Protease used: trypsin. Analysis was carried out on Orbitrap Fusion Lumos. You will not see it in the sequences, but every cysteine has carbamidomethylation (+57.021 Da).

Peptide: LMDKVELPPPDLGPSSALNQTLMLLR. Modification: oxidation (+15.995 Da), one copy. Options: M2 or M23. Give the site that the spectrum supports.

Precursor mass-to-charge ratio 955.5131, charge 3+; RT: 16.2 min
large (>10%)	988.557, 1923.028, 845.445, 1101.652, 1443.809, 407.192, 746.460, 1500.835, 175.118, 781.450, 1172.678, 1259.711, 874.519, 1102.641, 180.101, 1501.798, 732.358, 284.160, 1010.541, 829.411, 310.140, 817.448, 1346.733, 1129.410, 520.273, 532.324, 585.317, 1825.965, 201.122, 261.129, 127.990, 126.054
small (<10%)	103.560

The modification is assigned to M2: LM[Oxidation]DKVELPPPDLGPSSALNQTLMLLR. Compatible with b(7) at 845.445, y(8) at 988.557 and y(18) at 1923.028: M2. Not compatible: M23.

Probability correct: 99%
Matched peaks: 175.118 y(1); 261.129 b(2); 310.140 internal PPD; 407.192 internal PPPD; 520.273 b(9)(2+); 532.324 y(4); 585.317 b(5)-H2O; 732.358 b(6); 746.460 y(6); 817.448 a(7); 845.445 b(7); 874.519 y(7); 988.557 y(8); 1010.541 y(19)(2+); 1101.652 y(9); 1172.678 y(10); 1259.711 y(11); 1346.733 y(12); 1443.809 y(13); 1500.835 y(14); 1825.965 y(17); 1923.028 y(18)